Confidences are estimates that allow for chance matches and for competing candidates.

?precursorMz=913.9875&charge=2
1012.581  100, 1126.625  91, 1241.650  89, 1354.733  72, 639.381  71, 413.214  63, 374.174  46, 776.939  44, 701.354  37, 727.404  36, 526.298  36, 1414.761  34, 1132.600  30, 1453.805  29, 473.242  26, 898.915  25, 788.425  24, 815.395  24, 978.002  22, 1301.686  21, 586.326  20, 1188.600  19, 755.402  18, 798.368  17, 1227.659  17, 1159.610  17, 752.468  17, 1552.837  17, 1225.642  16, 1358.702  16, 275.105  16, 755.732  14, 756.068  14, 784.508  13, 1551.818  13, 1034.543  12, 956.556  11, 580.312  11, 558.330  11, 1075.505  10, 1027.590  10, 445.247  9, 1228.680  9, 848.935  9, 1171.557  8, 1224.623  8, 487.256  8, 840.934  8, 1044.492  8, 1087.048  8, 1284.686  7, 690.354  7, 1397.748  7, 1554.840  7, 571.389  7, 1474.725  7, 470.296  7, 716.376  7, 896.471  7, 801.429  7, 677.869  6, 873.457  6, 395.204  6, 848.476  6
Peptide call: MEIVLDNPYILIHEK (0.70) or other (0.30)
Fragment assignments:
1012.581  100 (y8), 1126.625  91 (y9), 1241.650  89 (y10), 1354.733  72 (y11), 639.381  71 (y5), 413.214  63 (y3), 374.174  46 (b3), 776.939  44 (unassigned), 701.354  37 (b6), 727.404  36 (y12^2), 526.298  36 (y4), 1414.761  34 (b12), 1132.600  30 (unassigned), 1453.805  29 (y12), 473.242  26 (b4), 898.915  25 (unassigned), 788.425  24 (unassigned), 815.395  24 (b7), 978.002  22 (unassigned), 1301.686  21 (b11), 586.326  20 (b5), 1188.600  19 (b10), 755.402  18 (unassigned), 798.368  17 (b7-NH3), 1227.659  17 (unassigned), 1159.610  17 (unassigned), 752.468  17 (y6), 1552.837  17 (unassigned), 1225.642  16 (unassigned), 1358.702  16 (unassigned), 275.105  16 (unassigned), 755.732  14 (unassigned), 756.068  14 (unassigned), 784.508  13 (unassigned), 1551.818  13 (b13), 1034.543  12 (unassigned), 956.556  11 (unassigned), 580.312  11 (unassigned), 558.330  11 (a5), 1075.505  10 (b9), 1027.590  10 (unassigned), 445.247  9 (a4), 1228.680  9 (unassigned), 848.935  9 (unassigned), 1171.557  8 (b10-NH3), 1224.623  8 (y10-NH3), 487.256  8 (unassigned), 840.934  8 (b14^2), 1044.492  8 (unassigned), 1087.048  8 (unassigned), 1284.686  7 (unassigned), 690.354  7 (unassigned), 1397.748  7 (b12-NH3), 1554.840  7 (unassigned), 571.389  7 (unassigned), 1474.725  7 (unassigned), 470.296  7 (unassigned), 716.376  7 (unassigned), 896.471  7 (unassigned), 801.429  7 (unassigned), 677.869  6 (y11^2), 873.457  6 (unassigned), 395.204  6 (y3-H2O), 848.476  6 (y14^2)

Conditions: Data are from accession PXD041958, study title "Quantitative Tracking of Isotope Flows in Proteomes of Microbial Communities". The study develops a proteomic stable isotope probing method that identifies and quantifies 15N incorporation into thousands of proteins from microbial community samples. It was validated with acid mine drainage biofilm standards of known 15N enrichment and then used to follow 15N flow from established into regrowing biofilms over time. These runs are repeat injections of one dynamic SIP sample at the first time point. Sample details: organism: acid mine drainage microbial community; material: biofilm; time: time point 0; setting: laboratory bioreactor, 40 °C, aerobic. Digestion protease: trypsin. Setup: LTQ Orbitrap Velos, CID.